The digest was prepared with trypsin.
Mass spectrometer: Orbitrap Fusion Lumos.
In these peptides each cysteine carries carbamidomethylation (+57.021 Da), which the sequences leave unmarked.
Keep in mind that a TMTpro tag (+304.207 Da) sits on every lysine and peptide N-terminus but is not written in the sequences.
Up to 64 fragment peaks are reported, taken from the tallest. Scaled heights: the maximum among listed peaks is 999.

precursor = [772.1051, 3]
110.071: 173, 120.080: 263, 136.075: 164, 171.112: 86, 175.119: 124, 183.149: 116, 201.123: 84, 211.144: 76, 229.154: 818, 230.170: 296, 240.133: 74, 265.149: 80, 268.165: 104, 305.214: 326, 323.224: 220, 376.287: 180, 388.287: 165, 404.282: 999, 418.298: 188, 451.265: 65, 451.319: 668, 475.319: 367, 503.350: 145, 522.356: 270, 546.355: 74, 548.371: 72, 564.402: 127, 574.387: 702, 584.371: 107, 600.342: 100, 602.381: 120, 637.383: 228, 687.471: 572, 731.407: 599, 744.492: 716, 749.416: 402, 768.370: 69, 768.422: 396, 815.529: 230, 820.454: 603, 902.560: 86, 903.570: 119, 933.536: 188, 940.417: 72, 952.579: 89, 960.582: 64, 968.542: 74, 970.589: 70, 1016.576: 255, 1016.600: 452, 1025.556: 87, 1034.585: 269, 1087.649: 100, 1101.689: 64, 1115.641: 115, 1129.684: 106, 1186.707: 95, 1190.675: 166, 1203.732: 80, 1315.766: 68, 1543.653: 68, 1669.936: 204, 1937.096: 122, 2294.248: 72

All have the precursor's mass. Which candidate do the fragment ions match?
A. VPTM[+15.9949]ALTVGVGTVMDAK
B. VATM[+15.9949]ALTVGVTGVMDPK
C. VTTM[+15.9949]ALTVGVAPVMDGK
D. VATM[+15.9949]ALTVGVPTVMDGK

VPTM[+15.9949]ALTVGVGTVMDAK, candidate A. A count of matched b and y ions gives 13 for A, 4 for B, 2 for C and 3 for D.

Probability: 99%
Identified fragments: internal TV at 201.123; whole tag at 305.214; a1 at 376.287; b1 at 404.282; y1 at 451.319; y2 at 522.356; a3 at 574.387; b3-H2O at 584.371; b3 at 602.381; y3 at 637.383; b4-H2O at 731.407; b4 at 749.416; y4 at 768.422; b5 at 820.454; b6 at 933.536; y6 at 968.542; b7-CH4SO at 970.589; b7-H2O at 1016.576; y7 at 1025.556; b7 at 1034.585; b8-H2O at 1115.641; b9 at 1190.675